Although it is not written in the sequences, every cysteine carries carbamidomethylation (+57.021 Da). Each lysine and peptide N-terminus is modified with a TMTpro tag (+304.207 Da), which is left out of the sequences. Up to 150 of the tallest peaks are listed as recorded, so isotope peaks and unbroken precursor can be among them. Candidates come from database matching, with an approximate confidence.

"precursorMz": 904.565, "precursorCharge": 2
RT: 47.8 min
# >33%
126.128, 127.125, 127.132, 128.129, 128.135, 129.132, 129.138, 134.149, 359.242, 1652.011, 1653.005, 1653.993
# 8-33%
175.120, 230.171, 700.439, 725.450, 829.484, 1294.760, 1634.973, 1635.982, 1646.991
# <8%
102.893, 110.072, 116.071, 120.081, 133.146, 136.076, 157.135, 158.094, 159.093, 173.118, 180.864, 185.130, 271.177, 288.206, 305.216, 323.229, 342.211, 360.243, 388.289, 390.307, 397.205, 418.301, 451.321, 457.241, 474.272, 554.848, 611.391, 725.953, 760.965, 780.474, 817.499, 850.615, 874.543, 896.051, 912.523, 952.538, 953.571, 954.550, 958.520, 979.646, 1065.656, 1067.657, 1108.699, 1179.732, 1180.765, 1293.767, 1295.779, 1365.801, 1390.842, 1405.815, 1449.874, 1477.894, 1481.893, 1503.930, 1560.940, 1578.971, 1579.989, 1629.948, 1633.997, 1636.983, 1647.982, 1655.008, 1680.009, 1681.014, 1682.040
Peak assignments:
y(1) +R	175.120
y(2) +I	288.206
y(3) +A	359.242
y(4) +D	474.272
y(6) +LI	700.439
y(7) +E	829.484
y(8) +E	958.520
y(9) +K	1390.842
b(1) +L	418.301
b(2) +K	850.615
b(3) +E	979.646
b(4) +E	1108.699
b(5) 2+ +L	611.391
b(7) +ID	1449.874
b(7) 2+	725.450
b(8) 2+ +A	760.965
b(9) +I	1633.997
b(9) 2+	817.499
y(1)-NH3	158.094
y(2)-NH3	271.177
y(3)-NH3	342.211
y(4)-NH3	457.241
a(1)	390.307
parent-NH3 2+	896.051
int. AI-CO	157.135
int. AI	185.130
tag ion	305.216
reporter	126.128
reporter	127.125
reporter	127.132
reporter	128.129
reporter	128.135
reporter	129.132
reporter	129.138
reporter	133.146
reporter	134.149
y(3) isotope	360.243
b(7) 2+ isotope	725.953
Best match: LKEELIDAIR (high, 99%)
Mods: only the fixed ones
Calculated mass: 1807.1064 Da
Precursor neutral mass: 1807.115 Da
Residues the ladder does not order: none

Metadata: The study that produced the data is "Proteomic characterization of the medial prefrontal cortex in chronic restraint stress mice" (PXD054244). The sample originates from Mus musculus. Sample conditions: material: medial prefrontal cortex. Proteins were subjected to digestion with trypsin. Instrument = Orbitrap Fusion Lumos.